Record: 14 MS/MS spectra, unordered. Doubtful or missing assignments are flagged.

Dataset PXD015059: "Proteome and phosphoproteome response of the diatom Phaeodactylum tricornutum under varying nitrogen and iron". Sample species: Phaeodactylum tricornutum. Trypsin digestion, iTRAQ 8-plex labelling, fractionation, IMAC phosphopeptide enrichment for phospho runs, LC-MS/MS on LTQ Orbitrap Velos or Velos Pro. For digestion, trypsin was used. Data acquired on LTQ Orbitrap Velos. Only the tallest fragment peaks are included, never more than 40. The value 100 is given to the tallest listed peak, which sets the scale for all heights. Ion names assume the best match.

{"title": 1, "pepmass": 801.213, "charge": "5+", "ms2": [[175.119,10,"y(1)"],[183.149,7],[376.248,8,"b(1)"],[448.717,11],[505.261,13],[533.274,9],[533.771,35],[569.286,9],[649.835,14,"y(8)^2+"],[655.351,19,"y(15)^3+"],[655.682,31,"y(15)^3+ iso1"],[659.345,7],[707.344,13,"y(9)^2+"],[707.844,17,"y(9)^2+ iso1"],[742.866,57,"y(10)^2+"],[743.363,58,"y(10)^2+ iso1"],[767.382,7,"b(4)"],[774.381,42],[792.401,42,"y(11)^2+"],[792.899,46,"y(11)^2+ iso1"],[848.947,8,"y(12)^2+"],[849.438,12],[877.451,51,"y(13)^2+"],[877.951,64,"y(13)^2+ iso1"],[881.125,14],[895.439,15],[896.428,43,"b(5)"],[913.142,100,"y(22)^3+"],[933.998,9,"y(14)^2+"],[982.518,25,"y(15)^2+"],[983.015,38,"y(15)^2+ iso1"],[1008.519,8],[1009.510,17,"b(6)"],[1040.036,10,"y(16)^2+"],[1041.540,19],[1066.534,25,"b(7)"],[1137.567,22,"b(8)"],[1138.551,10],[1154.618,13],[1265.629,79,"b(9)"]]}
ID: [iTRAQ8plex]-AFEDELGAQPPLGFFDPLGLVADGDQEK[iTRAQ8plex]FDR
How sure: 99%
Competing matches: none close

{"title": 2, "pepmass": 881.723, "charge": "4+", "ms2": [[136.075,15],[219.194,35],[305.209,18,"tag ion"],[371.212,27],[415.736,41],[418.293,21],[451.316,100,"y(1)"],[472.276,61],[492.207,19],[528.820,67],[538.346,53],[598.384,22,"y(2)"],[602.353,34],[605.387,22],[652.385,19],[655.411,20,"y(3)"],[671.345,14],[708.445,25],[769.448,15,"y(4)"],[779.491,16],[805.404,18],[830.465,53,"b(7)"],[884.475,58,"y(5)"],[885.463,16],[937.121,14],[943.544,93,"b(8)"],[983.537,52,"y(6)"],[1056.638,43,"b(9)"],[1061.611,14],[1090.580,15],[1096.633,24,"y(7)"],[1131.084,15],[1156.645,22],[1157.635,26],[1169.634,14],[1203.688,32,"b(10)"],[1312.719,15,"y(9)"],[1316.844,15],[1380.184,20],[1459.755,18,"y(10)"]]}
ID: [iTRAQ8plex]-GPAATGALIFLC[Carbamidomethyl]AGSEELFSEIVDNGFK[iTRAQ8plex] with an M+2 precursor
How sure: 90%
Competing matches: none close

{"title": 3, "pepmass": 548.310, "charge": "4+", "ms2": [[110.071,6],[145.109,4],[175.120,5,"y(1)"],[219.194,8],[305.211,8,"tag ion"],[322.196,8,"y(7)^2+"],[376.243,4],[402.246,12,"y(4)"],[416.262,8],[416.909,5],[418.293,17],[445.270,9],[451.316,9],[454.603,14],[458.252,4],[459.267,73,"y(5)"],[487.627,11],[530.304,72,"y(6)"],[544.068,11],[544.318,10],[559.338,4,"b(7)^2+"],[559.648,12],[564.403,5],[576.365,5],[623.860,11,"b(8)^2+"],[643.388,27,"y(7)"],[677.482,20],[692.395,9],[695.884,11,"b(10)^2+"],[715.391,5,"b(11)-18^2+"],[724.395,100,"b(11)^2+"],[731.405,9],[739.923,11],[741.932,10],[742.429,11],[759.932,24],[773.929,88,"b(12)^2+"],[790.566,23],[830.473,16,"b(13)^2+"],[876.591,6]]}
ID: [iTRAQ8plex]-VIM[Oxidation]RPSIEGSGVIAGGAVR with an M+1 precursor
How sure: 90%
Competing matches: [iTRAQ8plex]-VIMRP[Oxidation]SIEGSGVIAGGAVR with an M+1 precursor, probability 5%
These differ only in where the modification sits.

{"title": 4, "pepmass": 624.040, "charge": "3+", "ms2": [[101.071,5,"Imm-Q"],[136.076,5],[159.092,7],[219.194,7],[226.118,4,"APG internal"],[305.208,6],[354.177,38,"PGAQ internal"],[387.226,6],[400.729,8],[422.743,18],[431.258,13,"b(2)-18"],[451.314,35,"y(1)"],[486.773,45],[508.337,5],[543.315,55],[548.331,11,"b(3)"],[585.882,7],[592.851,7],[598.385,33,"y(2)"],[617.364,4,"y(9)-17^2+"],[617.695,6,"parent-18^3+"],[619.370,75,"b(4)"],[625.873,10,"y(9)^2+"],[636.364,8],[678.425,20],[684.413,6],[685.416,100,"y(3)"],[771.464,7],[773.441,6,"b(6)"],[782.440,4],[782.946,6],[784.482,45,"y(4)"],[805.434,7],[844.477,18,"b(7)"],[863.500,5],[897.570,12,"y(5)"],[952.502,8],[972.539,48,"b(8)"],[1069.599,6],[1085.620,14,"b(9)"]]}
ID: [iTRAQ8plex]-SGVAPGAQLVSFK[iTRAQ8plex] with an M+1 precursor
How sure: 99%
Competing matches: none close

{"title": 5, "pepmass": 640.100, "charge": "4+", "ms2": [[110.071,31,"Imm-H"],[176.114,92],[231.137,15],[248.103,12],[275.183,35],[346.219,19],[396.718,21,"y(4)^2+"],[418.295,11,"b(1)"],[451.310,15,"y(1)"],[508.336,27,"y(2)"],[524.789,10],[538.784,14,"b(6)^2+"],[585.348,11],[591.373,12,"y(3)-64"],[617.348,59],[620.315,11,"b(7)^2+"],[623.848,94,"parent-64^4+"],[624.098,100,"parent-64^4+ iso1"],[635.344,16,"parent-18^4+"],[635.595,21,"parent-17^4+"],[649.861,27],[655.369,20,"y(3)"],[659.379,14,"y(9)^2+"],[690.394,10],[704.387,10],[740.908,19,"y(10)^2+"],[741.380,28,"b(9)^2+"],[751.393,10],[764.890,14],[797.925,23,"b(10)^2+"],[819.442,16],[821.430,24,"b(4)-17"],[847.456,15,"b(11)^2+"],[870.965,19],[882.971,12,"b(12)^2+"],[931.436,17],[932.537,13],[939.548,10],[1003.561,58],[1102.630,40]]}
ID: [iTRAQ8plex]-LYEQTHYLEIVAHM[Oxidation]GK[iTRAQ8plex] with an M+1 precursor
How sure: 99%
Competing matches: none close

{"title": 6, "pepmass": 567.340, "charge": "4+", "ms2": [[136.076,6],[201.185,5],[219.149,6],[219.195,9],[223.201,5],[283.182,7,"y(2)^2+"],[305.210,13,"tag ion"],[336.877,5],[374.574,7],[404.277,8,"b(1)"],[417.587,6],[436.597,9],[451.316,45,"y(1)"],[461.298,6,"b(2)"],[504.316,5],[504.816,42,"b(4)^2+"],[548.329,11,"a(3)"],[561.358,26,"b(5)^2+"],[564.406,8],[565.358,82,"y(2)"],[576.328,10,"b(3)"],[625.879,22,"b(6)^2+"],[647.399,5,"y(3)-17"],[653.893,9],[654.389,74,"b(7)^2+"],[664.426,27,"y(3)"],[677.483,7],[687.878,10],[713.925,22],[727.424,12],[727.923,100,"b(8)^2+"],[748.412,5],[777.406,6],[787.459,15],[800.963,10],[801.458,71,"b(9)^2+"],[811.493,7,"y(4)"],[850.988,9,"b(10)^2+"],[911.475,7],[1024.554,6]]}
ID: [iTRAQ8plex]-VGDK[iTRAQ8plex]IEGFFVNK[iTRAQ8plex] with an M+1 precursor
How sure: 99%
Competing matches: none close

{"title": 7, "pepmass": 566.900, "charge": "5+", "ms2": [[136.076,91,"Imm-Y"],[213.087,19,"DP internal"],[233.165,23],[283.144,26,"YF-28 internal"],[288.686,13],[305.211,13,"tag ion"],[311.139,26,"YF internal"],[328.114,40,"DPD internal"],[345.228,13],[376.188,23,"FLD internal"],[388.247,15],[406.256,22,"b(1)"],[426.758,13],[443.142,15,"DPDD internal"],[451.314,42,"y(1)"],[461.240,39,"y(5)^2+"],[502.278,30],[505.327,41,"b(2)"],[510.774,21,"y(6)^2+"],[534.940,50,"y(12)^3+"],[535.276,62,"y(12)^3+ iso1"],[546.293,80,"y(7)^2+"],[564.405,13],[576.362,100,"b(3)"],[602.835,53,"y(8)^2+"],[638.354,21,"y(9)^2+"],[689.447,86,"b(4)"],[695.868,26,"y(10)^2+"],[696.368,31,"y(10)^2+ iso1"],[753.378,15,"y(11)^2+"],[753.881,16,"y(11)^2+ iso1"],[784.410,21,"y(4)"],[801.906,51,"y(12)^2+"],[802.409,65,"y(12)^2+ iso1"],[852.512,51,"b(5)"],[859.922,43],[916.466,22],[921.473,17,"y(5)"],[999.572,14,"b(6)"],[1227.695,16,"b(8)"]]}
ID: [iTRAQ8plex]-TVALYFLDPDDALAVHGEM[Oxidation]K[iTRAQ8plex] with an M+1 precursor
How sure: 99%
Competing matches: none close

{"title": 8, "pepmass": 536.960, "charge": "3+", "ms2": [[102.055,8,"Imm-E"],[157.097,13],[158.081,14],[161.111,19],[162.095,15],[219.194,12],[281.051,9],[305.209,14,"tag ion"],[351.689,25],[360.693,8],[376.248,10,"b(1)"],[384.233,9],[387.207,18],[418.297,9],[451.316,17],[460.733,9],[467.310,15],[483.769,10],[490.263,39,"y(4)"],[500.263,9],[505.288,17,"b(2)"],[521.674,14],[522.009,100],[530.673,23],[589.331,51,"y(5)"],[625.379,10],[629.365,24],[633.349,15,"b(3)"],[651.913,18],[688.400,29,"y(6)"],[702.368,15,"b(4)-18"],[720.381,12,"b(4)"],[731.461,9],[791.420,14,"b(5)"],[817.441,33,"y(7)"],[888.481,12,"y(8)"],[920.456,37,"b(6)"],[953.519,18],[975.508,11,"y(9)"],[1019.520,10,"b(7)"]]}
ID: [iTRAQ8plex]-AEQSAEVVSEVR with an M+1 precursor
How sure: 99%
Competing matches: none close

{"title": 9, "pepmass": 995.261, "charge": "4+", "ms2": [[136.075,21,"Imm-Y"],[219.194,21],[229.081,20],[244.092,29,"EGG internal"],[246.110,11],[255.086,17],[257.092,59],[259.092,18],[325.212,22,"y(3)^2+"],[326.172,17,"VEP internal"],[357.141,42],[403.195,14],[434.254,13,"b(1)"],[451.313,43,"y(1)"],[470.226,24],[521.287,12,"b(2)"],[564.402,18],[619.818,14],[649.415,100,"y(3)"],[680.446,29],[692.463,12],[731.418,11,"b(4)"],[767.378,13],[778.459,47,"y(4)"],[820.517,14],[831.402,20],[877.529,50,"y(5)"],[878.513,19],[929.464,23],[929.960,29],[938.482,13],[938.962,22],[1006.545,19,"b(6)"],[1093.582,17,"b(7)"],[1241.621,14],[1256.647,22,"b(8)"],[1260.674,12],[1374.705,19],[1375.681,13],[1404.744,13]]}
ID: [iTRAQ8plex]-ESPLFQSYFEELTYLEGGADTGFNVVEPTK[iTRAQ8plex] with an M+2 precursor
How sure: 80%
Competing matches: [iTRAQ8plex]-ESPLFQSYFEELTYLEGGADTGFN[Deamidated]VVEPTK[iTRAQ8plex] with an M+1 precursor, probability 10%
The extra dalton could be deamidation or an isotope peak.

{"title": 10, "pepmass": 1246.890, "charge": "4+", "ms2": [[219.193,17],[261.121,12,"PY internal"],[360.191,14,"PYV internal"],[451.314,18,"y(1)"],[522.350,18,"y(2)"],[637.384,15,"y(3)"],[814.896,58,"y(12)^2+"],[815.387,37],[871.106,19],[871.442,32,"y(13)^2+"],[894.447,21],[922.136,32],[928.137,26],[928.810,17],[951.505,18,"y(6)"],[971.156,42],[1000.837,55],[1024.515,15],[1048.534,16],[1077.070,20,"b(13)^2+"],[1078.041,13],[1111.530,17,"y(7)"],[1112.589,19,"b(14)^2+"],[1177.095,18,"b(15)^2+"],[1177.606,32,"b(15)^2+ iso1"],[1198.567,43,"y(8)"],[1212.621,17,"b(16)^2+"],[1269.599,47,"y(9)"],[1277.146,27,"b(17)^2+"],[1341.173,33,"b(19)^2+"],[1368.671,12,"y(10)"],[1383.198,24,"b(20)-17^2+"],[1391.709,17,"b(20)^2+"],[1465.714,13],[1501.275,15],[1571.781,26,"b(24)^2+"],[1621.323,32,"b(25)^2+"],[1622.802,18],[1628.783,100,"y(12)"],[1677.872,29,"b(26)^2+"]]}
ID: [iTRAQ8plex]-YAYIIENDGFTEK[iTRAQ8plex]AEAEGATFAAAVLPYVASC[Carbamidomethyl]NAEDAK[iTRAQ8plex] with an M+2 precursor
How sure: 90%
Competing matches: none close

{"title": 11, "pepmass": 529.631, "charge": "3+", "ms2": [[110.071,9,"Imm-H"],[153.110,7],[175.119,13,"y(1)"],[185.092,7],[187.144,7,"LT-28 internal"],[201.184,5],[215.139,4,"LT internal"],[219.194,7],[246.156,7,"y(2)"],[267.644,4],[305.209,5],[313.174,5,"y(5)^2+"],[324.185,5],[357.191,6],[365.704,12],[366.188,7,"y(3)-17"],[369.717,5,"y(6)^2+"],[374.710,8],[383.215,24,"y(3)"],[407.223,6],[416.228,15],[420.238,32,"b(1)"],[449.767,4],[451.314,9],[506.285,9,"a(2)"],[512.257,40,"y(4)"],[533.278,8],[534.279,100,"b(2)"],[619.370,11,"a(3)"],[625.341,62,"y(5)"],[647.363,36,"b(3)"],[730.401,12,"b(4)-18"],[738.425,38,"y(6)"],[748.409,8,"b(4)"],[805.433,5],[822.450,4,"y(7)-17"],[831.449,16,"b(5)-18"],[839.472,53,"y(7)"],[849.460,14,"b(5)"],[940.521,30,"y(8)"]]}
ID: [iTRAQ8plex]-DNLTTLLEHAR
How sure: 99%
Competing matches: none close

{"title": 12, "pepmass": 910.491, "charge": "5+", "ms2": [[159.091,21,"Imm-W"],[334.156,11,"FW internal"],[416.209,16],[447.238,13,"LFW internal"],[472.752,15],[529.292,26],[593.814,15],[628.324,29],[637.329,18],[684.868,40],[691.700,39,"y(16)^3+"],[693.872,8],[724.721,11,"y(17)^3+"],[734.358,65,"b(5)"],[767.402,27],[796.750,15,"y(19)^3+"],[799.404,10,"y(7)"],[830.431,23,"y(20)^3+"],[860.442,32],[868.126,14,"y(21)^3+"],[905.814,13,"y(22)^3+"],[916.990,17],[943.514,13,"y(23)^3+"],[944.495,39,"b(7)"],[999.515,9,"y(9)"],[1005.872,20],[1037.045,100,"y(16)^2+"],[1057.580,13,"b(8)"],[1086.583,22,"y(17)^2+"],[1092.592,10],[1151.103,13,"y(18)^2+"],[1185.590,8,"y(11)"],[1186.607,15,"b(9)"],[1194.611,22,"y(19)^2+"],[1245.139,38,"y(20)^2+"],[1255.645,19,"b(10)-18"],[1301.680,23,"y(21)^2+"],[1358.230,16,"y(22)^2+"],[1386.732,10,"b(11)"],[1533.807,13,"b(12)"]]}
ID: [iTRAQ8plex]-AGDGEPLLESLFWLLLTSEVPTK[iTRAQ8plex]EQADSLTADLHSR with an M+1 precursor
How sure: 90%
Competing matches: none close

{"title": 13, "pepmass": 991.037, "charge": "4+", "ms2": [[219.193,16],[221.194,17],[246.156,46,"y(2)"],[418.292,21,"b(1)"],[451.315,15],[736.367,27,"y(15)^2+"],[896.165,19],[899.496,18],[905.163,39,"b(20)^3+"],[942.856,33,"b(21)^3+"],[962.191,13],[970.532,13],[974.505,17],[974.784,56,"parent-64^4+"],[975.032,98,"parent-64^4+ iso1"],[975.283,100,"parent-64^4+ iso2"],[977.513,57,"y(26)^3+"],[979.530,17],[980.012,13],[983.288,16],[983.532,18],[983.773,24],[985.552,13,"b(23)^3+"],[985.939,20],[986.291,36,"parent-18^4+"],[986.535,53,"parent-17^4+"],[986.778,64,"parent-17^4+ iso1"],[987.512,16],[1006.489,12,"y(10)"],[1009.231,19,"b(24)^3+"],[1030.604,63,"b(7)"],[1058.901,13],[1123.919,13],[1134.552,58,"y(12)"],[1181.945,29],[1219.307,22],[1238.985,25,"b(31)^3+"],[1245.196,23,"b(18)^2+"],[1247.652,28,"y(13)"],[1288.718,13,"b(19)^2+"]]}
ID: [iTRAQ8plex]-LSSPLLDPSSVEK[iTRAQ8plex]IAEVDSHIGAAM[Oxidation]SGLVADAR with an M+1 precursor
How sure: 90%
Competing matches: none close

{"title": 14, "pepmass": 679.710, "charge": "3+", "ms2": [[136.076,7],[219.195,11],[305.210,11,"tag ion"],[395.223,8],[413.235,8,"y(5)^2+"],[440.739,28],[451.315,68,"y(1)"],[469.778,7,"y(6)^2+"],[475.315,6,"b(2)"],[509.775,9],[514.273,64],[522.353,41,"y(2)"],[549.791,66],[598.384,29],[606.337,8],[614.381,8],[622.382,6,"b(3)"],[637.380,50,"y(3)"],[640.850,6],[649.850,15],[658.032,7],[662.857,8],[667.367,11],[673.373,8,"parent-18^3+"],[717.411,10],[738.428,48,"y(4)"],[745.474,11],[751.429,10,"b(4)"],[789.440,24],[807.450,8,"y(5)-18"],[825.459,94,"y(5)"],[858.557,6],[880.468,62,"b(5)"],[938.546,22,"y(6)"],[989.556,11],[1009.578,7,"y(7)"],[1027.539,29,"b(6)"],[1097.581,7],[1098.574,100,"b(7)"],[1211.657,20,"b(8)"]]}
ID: [iTRAQ8plex]-GLFEQ[Deamidated]FAISTDAK[iTRAQ8plex] with an M+1 precursor
How sure: 90%
Competing matches: none close